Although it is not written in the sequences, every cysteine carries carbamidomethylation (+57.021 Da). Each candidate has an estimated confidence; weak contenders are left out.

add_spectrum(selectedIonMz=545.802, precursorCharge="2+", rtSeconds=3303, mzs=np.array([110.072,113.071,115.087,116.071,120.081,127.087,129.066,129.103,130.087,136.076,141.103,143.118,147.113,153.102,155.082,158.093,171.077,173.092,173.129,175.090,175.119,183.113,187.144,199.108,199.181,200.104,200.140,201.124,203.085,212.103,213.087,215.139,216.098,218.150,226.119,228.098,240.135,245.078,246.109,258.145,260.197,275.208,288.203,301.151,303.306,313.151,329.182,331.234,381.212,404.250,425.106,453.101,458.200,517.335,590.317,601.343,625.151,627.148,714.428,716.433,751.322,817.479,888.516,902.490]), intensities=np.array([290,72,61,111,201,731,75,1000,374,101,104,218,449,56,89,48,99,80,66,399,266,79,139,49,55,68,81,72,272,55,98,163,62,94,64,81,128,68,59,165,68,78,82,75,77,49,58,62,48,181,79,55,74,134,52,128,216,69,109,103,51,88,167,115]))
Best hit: AMATAQLGSLK [high, 99%]
PTMs: none
Formula: C46H83N13O15S
Cleavages seen: 7 of 10
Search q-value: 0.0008
Protein's organism: Mus musculus
Neutral mass: 1089.589 Da
Annotated peaks: 129.103 is y1-H2O | 130.087 is y1-NH3 | 147.113 is y1 | 175.090 is a2 | 203.085 is b2 | 240.135 is int LGS-H2O | 258.145 is int LGS | 260.197 is y2 | 301.151 is int TAQ | 404.250 is y4 | 517.335 is y5 | 716.433 is y7 | 817.479 is y8 | 888.516 is y9

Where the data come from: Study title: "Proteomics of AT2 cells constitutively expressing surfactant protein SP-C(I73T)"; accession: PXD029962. Material from Mus musculus was analysed. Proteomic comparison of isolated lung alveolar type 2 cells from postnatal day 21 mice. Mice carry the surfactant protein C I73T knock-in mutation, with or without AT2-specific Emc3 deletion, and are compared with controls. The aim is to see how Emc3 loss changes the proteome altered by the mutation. The sample: strain: C57BL/6J; material: isolated lung alveolar type 2 cells; genotype: Sftpc I73T knock-in with Emc3 deletion in AT2 cells (I73T/CreERT;Emc3 flox/flox). Digestion protease: trypsin. The mass spectrometer used was Q Exactive HF, with HCD as the fragmentation method.